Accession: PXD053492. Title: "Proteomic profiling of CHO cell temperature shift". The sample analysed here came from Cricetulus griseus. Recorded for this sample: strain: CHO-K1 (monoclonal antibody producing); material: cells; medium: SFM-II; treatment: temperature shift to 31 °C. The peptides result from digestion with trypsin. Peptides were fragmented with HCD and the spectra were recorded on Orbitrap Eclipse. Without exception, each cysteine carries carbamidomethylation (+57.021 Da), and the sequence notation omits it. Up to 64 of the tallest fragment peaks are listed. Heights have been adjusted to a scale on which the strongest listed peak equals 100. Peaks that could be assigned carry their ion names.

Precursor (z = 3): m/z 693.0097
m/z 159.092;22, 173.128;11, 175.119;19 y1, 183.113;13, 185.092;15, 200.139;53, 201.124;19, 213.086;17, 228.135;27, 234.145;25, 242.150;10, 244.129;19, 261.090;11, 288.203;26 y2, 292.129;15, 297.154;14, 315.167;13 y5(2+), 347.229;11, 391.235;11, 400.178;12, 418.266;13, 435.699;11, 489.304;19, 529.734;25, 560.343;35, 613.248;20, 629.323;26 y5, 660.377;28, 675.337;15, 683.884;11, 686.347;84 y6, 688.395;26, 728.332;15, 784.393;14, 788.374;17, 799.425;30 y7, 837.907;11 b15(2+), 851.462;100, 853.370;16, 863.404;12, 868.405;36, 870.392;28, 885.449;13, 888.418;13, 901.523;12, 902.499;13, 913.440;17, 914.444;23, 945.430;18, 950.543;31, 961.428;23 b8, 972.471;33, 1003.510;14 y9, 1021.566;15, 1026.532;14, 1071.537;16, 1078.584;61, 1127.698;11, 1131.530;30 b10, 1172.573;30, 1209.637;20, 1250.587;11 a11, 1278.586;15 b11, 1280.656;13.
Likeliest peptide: NFHINYGDLGFLGPEDLR (99%)
Modified residues: none
Monoisotopic mass: 2076.0065 Da
Cleavages seen: 9 of 17
Observed mass: 2076.007 Da
Peptide ends: one end was not made by the enzyme
Residues the ladder does not order: N1-D8, P14-E15